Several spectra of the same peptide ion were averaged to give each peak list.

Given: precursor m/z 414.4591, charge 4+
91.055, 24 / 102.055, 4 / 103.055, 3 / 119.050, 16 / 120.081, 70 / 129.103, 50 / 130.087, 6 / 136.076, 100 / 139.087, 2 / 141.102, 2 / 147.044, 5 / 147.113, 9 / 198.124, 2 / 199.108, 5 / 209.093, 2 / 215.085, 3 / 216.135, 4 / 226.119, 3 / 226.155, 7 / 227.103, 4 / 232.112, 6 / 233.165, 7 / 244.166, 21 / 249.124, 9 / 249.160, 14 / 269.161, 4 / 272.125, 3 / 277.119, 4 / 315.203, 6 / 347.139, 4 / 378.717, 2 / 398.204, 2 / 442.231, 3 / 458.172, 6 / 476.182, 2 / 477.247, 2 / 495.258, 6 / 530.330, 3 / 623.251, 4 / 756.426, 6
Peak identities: y(1)+ (147.113) | y(2)+ (244.166) | y(3)+ (315.203) | y(5)+ (530.330) | y(7)+ (756.426) | y(7)++ (378.717) | y(1)-H2O+ (129.103) | y(1)-NH3+ (130.087) | y(2)-H2O+ (226.155) | a(2)+ (249.160) | internal-SK-H2O (198.124) | internal-PE-CO (199.108) | internal-PE-H2O (209.093) | internal-SK (216.135) | internal-PE (227.103) | internal-CK (232.112) | internal-FE-CO (249.124) | internal-FE (277.119) | internal-CKD (347.139) | internal-PESK (442.231) | internal-ECKD (476.182) | imm. E (102.055) | imm. F (120.081) | imm. Y (136.076)
Candidate sequences:
  YLFECKDPESKAPK, good, 90%
Modifications: none
Calculated mass: 1653.8072 Da
Share of listed intensity explained: 79%
Species: Escherichia coli
Order taken from the database: Y1-D7, P8-E9, S10-K11

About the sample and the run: The sample material stems from Escherichia coli. Dissociation method: HCD.